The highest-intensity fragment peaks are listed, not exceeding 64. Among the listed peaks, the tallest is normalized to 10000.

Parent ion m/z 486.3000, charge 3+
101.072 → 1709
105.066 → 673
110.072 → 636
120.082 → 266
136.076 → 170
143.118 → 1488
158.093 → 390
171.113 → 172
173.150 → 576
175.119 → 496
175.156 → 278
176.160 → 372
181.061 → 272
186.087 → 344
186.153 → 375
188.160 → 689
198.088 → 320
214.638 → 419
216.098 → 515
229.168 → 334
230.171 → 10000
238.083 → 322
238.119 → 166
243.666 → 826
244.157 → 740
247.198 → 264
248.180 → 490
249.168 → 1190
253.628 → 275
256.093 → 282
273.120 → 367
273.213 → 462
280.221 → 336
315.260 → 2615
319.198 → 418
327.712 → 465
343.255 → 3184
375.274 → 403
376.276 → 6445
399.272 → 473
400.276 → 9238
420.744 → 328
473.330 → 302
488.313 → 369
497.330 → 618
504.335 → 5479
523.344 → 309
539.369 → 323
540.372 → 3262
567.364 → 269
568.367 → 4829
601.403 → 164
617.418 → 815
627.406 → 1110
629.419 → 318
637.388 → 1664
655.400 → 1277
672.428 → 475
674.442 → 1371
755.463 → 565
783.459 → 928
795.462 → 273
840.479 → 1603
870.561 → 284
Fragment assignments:
376.276,y1 +K[+229.1629]
504.335,y2 +Q
617.418,y3 +L
674.442,y4 +G
343.255,b1 +[+229.1629]-I
400.276,b2 +G
497.330,b3 +P
568.367,b4 +A
655.400,b5 +S
783.459,b6 +Q
840.479,b7 +G
244.157,y2-NH3^2
637.388,b5-H2O
315.260,a1
540.372,a4
627.406,a5
755.463,a6
143.118,internal-GL-CO
158.093,internal-QG-CO
171.113,internal-GL
186.087,internal-QG
198.088,internal-SQ-H2O
216.098,internal-SQ
273.120,internal-SQG
101.072,immonium Q
230.171,tag ion
Candidates:
* [+229.1629]-IGPASQGLQK[+229.1629] (0.90)
Modifications: a TMT 6/10/11-plex tag on the N-terminus and a TMT 6/10/11-plex tag on K10 | Theoretical neutral mass: 1455.8815 Da | From protein: Carbonic anhydrase 2 (Ca2, P00920) | Precursor neutral mass: 1455.878 Da

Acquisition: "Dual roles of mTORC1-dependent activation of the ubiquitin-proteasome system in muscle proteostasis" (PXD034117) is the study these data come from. Source organism: Mus musculus. Sample details: material: skeletal muscle. Digestion enzyme: trypsin. Measured on Q Exactive HF.